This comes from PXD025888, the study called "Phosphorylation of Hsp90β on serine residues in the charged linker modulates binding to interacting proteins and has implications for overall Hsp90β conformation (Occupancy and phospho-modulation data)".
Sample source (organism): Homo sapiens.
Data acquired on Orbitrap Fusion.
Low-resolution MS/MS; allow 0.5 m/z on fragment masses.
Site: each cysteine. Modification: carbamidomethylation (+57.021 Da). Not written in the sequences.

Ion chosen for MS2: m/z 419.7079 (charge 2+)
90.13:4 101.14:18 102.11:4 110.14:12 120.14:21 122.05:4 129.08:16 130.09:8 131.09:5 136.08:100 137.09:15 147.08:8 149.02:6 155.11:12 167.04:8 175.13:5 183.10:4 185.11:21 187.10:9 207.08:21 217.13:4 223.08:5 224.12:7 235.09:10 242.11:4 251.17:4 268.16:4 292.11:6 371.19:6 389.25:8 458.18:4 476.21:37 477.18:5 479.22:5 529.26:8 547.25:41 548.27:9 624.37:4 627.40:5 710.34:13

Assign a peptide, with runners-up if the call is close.
GAYASFGR(+10.01)
Match probability: 99%

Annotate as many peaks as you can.
- a2, 101.14
- immonium F, 120.14
- b2, 129.08
- immonium Y, 136.08
- y1-H2O, 167.04
- y1, 185.11
- y2-H2O, 224.12
- y2, 242.11
- b3, 292.11
- y3-H2O, 371.19
- y3, 389.25
- y4-H2O, 458.18
- y4, 476.21
- y4 M+1, 477.18
- y5-H2O, 529.26
- y5, 547.25
- y5 M+1, 548.27
- y6, 710.34

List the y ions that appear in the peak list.
y1, y2, y3, y4, y5 and y6.

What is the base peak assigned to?
What appears at m/z 136.08 is immonium Y, namely the immonium ion of tyrosine.